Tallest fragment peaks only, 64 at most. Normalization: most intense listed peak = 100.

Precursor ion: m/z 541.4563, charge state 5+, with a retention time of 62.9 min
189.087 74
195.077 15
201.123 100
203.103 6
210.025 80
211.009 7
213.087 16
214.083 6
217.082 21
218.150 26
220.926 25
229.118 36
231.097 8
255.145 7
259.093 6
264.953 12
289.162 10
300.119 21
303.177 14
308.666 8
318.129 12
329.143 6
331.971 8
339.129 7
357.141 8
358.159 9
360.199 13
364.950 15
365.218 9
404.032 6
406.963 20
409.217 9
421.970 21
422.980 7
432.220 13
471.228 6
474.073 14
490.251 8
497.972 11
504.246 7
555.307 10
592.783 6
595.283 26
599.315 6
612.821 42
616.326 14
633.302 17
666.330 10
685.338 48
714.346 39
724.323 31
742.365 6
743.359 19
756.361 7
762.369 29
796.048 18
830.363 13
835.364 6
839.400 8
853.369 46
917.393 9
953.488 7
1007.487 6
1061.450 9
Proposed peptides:
1. TSETGSSGVERESGDDRPKESFFAK	0.99
Elemental formula: C112H175N33O45
Monoisotopic mass: 2702.2420 Da
Error: +1.2 ppm
Cleavages seen: 14 of 24
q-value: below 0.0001
Source protein: DUF4460 domain-containing protein (LtaPh_2619800, A0A640KJ79)
Location: 90-114
Taxon: Leishmania tarentolae
Order taken from the database: T1-S2, E10-E12, S13-D15, R17-E20, S21-F22, A24-K25
Ions assigned: 201.123 is y2-NH3 | 189.087 is b2 | 685.338 is y18^3+ | 612.821 is y10^2+ | 714.346 is y19^3+ | 229.118 is int. VE | 762.369 is y21^3+ | 218.150 is y2 | 300.119 is b3-H2O | 217.082 is int. SE | 743.359 is y20^3+ | 796.048 is y22^3+ | 633.302 is y16^3+ | 213.087 is int. ET-H2O | 318.129 is b3 | 666.330 is y17^3+ | 555.307 is y9^2+ | 917.393 is b10-H2O | 365.218 is y3 | 231.097 is int. ET | 203.103 is int. ET-CO | 599.315 is y5 | 742.365 is y13^2+

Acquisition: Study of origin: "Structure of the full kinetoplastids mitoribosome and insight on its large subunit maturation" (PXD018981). Species listed for the study: Leishmania tarentolae and Trypanosoma cruzi cruzi. Digestion of the proteins employed trypsin. Instrument = Q Exactive; fragmentation = HCD.